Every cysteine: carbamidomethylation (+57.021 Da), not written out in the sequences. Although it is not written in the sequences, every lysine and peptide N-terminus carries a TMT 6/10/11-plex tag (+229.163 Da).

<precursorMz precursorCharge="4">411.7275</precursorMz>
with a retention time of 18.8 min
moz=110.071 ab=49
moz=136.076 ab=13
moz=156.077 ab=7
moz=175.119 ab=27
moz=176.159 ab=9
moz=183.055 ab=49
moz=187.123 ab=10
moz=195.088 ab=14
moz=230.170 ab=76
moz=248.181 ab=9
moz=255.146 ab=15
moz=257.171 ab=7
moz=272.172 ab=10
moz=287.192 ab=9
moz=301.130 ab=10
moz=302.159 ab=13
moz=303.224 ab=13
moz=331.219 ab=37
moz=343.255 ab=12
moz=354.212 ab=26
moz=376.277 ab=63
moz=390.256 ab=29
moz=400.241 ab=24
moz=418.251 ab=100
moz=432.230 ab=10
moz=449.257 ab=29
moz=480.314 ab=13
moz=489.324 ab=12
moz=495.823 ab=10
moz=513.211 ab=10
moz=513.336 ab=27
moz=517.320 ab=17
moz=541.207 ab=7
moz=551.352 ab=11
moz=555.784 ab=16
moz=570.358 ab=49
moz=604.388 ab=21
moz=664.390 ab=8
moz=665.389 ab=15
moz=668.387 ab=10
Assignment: TSVQEYHGHK
Confidence in the match: 0.99
Molecular formula: C67[13C]8H116N18[15N]2O21 | Intensity explained: 65% | Source protein: Prolyl endopeptidase (Prep, Q9QUR6) | Position in protein: 14-23 | Protein's organism: Mus musculus | Observed mass: 1642.881 Da | Cleavage: one end was not made by the enzyme
Peak assignments:
110.071 immonium H
136.076 immonium Y
195.088 HG internal
230.170 intact tag
257.171 y2(2+)
301.130 YH internal
303.224 a1
331.219 b1
354.212 y4(2+)
376.277 y1
390.256 a2
400.241 b2-H2O
418.251 b2
489.324 a3
513.336 y2
517.320 b3
555.784 y7-NH3(2+)
570.358 y3

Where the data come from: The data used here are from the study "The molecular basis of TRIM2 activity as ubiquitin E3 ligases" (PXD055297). The study covers Homo sapiens and Mus musculus. The study identifies ubiquitination substrates of the E3 ligase TRIM2 with ubiquitin-specific proximity labelling and TMT proteomics in transfected HEK293-T cells, maps TMEM106B ubiquitination sites and interactors, and profiles the full proteome of wild type versus TRIM2/TRIM3 double knockout mouse stem cell-derived neurons. The sample: method: TMT isobaric labelling, high pH reversed-phase fractionation, nanoLC-MS/MS DDA; fraction: fraction 10. The protease here was trypsin. The spectra were recorded with HCD fragmentation.